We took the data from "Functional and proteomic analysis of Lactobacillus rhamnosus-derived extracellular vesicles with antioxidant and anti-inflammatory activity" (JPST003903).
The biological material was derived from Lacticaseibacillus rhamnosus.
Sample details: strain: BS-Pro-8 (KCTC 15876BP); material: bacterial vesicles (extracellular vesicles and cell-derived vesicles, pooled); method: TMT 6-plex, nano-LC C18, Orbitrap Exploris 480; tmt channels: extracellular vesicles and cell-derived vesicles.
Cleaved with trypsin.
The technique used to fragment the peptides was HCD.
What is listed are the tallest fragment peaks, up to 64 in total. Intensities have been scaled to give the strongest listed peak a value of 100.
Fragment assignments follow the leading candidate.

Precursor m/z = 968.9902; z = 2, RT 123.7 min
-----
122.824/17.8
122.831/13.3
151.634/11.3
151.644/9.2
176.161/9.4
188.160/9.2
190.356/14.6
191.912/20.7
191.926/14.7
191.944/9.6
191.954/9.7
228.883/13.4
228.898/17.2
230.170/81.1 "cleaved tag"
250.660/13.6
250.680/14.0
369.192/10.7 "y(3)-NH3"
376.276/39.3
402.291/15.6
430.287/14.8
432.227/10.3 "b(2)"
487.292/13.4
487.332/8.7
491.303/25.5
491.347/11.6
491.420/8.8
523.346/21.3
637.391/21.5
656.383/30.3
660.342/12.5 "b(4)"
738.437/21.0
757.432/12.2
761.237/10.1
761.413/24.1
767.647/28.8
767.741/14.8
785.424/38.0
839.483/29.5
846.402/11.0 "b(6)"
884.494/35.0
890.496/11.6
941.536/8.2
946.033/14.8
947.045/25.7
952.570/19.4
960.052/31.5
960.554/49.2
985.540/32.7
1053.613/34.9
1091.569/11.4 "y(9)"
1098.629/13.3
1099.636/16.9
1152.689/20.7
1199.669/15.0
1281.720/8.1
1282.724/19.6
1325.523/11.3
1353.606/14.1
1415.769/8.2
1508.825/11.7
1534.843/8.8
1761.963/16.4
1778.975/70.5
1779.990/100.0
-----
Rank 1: (+229.16)-SDLDADQMVLFSPNR
Estimated probability: 60%